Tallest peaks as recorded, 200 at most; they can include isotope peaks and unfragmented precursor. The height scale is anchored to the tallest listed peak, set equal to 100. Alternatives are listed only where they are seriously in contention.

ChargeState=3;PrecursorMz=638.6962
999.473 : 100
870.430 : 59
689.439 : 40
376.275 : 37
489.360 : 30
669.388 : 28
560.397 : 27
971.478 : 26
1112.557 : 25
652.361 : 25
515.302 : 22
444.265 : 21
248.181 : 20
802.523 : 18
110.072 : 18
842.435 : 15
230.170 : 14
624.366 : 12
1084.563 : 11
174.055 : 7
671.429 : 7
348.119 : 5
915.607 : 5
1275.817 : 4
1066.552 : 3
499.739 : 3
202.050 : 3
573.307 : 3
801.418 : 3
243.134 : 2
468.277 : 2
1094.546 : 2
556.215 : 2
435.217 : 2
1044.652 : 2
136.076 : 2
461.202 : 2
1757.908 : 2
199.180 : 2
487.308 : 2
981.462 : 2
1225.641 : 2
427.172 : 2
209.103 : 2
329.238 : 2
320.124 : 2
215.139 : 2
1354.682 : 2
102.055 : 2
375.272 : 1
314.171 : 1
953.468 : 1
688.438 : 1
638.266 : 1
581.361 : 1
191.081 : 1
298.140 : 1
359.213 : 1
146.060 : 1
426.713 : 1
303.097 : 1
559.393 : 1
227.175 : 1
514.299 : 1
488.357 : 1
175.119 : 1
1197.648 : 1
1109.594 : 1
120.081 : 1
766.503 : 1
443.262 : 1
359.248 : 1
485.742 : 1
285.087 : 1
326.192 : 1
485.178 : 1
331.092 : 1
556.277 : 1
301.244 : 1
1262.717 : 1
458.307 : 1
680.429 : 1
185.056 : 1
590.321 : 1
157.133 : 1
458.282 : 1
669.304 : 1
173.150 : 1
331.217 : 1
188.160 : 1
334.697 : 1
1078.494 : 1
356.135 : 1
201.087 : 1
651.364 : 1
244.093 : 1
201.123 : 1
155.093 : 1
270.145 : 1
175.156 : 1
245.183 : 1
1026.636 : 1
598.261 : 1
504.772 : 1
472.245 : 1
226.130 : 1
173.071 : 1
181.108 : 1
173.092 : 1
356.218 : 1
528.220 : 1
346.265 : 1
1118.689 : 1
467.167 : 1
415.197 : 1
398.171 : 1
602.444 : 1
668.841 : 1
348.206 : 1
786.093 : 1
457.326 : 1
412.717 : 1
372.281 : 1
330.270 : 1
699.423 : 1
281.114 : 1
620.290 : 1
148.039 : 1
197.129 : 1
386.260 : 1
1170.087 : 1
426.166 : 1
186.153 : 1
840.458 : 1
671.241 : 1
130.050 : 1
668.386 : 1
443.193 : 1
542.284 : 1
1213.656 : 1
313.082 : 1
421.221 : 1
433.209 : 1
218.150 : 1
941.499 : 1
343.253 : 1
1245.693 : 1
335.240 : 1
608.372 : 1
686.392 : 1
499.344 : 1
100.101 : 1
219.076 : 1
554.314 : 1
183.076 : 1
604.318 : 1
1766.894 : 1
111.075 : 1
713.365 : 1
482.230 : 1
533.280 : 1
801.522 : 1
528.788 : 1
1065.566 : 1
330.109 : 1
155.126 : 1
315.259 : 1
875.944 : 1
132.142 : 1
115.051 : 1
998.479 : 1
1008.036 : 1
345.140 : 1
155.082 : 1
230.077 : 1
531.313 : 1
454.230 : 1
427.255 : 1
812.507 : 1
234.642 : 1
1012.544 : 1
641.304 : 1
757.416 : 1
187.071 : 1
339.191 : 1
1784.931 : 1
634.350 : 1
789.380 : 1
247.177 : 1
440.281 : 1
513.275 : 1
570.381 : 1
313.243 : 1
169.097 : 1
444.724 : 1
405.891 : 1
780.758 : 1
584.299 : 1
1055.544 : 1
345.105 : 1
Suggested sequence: [TMT6plex]-VDAHW[Dioxidation]ELIEAIK[TMT6plex]
P(correct): 90%
Theoretical neutral mass: 1913.0664 Da
Precursor error: +0.2 ppm
Intensity explained: 79%
Bond coverage: 11 of 11
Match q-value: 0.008
Protein: Probable tRNA-dihydrouridine synthase (dus, P67716)
Neutral mass: 1913.067 Da
Assignments: 102.055 [E immonium], 110.072 [H immonium], 111.075 [H immonium iso1], 173.092 [int(EA-CO)], 181.108 [int(AH-CO)], 183.076 [int(EA-H2O)], 187.071 [int(DA)], 199.180 [int(LI-CO)], 201.087 [int(EA)], 209.103 [int(AH)], 215.139 [int(EL-CO)], 227.175 [int(LI)], 230.170 [intact tag], 243.134 [int(EL)], 245.183 [y2(2+)], 301.244 [a1], 314.171 [int(IEA)], 320.124 [int(W[Dioxidation]E-CO)], 329.238 [b1], 330.109 [int(W[Dioxidation]E-H2O)], 348.119 [int(W[Dioxidation]E)], 356.135 [int(HW[Dioxidation])], 356.218 [int(ELI)], 359.248 [y1-NH3], 376.275 [y1], 426.713 [b5-H2O(2+)], 427.172 [int(AHW[Dioxidation])], 427.255 [int(LIEA)], 443.193 [int(W[Dioxidation]EL-H2O)], 444.265 [b2], 458.307 [y6(2+)], 461.202 [int(W[Dioxidation]EL)], 467.167 [int(HW[Dioxidation]E-H2O)], 485.178 [int(HW[Dioxidation]E)], 487.308 [a3], 489.360 [y2], 515.302 [b3], 556.215 [int(AHW[Dioxidation]E)], 560.397 [y3], 598.261 [int(HW[Dioxidation]EL)], 604.318 [b8-H2O(2+)], 624.366 [a4], 634.350 [b4-H2O], 652.361 [b4], 668.841 [b9-H2O(2+)], 671.429 [y4-H2O], 689.439 [y4], 713.365 [b10(2+)], 802.523 [y5], 842.435 [a5], 870.430 [b5], 915.607 [y6], 971.478 [a6], 981.462 [b6-H2O], 999.473 [b6], 1026.636 [y7-H2O], 1044.652 [y7], 1084.563 [a7], 1094.546 [b7-H2O], 1112.557 [b7], 1197.648 [a8], 1225.641 [b8], 1245.693 [y8-NH3], 1262.717 [y8], 1354.682 [b9]

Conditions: Sample source (organism): Staphylococcus aureus. Conditions of this sample: tmt mix: ticagrelor doses and temperatures (2D thermal proteome profiling). Digestion protease: trypsin. The mass spectrometer used for acquisition was Q Exactive.